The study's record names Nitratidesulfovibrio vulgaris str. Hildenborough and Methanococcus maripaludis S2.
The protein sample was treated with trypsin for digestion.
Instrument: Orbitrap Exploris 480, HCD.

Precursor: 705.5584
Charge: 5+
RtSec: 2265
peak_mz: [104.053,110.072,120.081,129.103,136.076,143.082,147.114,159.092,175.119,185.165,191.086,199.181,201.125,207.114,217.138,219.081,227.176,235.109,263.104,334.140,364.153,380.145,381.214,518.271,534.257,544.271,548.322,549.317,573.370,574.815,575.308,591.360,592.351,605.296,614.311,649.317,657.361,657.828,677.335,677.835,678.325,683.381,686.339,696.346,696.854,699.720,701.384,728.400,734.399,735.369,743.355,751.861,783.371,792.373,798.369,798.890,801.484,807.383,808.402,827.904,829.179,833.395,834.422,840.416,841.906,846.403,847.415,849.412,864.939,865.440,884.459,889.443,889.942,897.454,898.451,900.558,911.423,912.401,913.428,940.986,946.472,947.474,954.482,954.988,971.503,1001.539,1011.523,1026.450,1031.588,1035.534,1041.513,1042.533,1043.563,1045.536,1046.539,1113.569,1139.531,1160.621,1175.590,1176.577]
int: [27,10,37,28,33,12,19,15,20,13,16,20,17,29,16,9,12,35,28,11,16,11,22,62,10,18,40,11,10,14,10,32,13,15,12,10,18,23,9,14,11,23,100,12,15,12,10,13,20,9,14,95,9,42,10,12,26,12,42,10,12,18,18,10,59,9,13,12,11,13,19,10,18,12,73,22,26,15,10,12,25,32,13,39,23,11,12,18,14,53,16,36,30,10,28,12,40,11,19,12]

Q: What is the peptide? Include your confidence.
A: GAMTNHWIDLKNSDVILIMGSNAAENHPISFK
Confidence: 99%
Other contenders: none close

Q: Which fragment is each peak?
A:
104.053  immonium M
110.072  immonium H
120.081  immonium F
129.103  y1-18
143.082  internal AA
147.114  y1
159.092  immonium W
199.181  internal IL-28
201.125  internal IS
207.114  internal SF-28
227.176  internal IL
235.109  internal SF
381.214  y3
591.360  y5
605.296  y11-18(2+)
614.311  y11(2+)
649.317  y12-17(2+)
657.828  y12(2+)
677.335  y13-18(2+)
677.835  y13-17(2+)
686.339  y13(2+)
728.400  y6
743.355  y14-17(2+)
751.861  y14(2+)
783.371  b14-18(2+)
792.373  b14(2+)
808.402  y15(2+)
833.395  b15-17(2+)
841.906  b15(2+)
864.939  y16(2+)
865.440  y16(2+)+i
889.443  b16-18(2+)
889.942  b16-17(2+)
898.451  b16(2+)
911.423  b8
946.472  b17-17(2+)
954.482  y8-17
954.988  b17(2+)
971.503  y8
1011.523  b18(2+)
1026.450  b9
1042.533  y9
1113.569  y10
1139.531  b10

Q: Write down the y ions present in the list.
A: y1, y3, y5, y6, y8, y9, y10, y11, y12, y13, y14, y15 and y16.

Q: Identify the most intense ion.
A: You are looking at y13(2+) at m/z 686.339, which corresponds to the last 13 residues (GSNAAENHPISFK), charge 2+.